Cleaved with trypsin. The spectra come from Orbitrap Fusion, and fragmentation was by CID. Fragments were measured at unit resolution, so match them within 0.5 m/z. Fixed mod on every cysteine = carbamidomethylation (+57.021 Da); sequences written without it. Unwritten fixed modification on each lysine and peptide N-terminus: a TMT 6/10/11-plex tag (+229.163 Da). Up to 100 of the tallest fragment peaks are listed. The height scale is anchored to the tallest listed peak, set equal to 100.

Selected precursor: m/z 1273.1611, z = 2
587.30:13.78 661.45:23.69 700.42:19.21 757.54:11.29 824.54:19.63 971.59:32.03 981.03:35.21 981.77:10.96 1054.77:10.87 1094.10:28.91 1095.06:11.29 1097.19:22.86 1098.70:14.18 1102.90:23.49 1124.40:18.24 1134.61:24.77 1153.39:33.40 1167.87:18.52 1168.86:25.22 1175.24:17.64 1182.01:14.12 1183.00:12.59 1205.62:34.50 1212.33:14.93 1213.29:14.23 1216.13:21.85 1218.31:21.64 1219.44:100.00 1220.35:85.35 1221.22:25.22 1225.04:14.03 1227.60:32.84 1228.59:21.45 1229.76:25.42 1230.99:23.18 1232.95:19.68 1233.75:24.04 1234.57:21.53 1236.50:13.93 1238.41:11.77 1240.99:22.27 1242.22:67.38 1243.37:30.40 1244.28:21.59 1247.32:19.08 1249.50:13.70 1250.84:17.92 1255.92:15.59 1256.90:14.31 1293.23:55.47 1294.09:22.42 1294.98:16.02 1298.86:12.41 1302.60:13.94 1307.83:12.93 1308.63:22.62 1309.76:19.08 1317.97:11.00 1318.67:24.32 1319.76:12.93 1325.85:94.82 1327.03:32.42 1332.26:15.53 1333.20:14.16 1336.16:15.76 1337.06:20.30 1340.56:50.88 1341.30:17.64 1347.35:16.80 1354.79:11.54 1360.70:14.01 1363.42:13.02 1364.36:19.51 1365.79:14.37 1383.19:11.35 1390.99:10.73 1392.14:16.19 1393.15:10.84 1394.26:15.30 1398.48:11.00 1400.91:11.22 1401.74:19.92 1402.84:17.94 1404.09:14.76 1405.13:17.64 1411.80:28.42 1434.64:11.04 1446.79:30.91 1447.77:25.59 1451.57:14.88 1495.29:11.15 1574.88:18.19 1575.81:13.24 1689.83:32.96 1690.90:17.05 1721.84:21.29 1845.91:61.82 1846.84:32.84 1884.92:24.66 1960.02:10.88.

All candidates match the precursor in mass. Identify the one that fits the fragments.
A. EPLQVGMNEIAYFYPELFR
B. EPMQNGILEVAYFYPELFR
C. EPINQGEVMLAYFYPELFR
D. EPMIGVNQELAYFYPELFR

Answer: D, EPMIGVNQELAYFYPELFR.

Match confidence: 0.99
Ion assignments:
587.30 → b3
661.45 → y5
700.42 → b4
757.54 → b5
824.54 → y6
971.59 → y7
1094.10 → y18(2+)
1098.70 → b8
1134.61 → y8
1205.62 → y9
1227.60 → b9
1228.59 → b9 iso1
1318.67 → y10
1319.76 → y10 iso1
1411.80 → b11
1447.77 → y11
1574.88 → b12
1575.81 → y12
1689.83 → y13
1690.90 → y13 iso1
1721.84 → b13
1845.91 → y15
1846.84 → y15 iso1
1884.92 → b14